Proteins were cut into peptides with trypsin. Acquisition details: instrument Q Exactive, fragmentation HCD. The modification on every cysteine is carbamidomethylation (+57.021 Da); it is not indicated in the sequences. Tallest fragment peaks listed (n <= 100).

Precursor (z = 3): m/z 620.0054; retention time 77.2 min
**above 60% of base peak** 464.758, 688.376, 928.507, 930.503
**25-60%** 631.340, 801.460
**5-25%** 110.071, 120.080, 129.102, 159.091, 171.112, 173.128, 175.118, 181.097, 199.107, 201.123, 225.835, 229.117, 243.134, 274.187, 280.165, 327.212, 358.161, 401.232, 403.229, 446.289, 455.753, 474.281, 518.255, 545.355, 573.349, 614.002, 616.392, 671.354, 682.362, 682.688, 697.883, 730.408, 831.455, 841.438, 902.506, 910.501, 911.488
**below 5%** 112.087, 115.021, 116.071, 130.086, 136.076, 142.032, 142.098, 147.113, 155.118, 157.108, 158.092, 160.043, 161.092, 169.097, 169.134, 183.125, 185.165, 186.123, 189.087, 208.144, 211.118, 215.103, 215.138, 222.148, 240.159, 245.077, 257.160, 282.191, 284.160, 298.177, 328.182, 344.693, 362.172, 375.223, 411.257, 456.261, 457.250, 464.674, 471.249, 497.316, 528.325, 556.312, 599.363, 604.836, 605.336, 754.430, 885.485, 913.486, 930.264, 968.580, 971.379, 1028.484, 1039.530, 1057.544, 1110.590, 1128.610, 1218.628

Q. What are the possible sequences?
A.
  RAVFVDLEPTVIDEVR - confident

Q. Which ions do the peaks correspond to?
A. 112.087 imm R-NH3; 120.080 imm F; 157.108 y1-H2O; 158.092 y1-NH3; 171.112 int AV; 173.128 int TV-CO; 175.118 y1; 181.097 int PT-H2O; 199.107 int PT; 201.123 int TV; 211.118 b2-NH3; 215.103 int VD; 215.138 int LE-CO; 229.117 int DL; 243.134 int LE; 245.077 int DE; 257.160 y2-NH3; 274.187 y2; 280.165 int PTV-H2O; 298.177 int PTV; 327.212 b3; 344.693 b6++; 358.161 int DLE; 362.172 int FVD; 401.232 b7++; 403.229 y3; 411.257 int PTVI; 446.289 a4; 455.753 y8-H2O++; 457.250 b4-NH3; 464.758 y8++; 474.281 b4; 518.255 y4; 545.355 a5; 573.349 b5; 605.336 b11-H2O++; 614.002 p-H2O+++; 631.340 y5; 671.354 b6-NH3; 688.376 b6; 730.408 y6; 801.460 b7; 831.455 y7; 902.506 a8; 910.501 y8-H2O; 911.488 y8-NH3; 928.507 y8; 930.503 b8; 1057.544 y9; 1110.590 b10-H2O; 1128.610 b10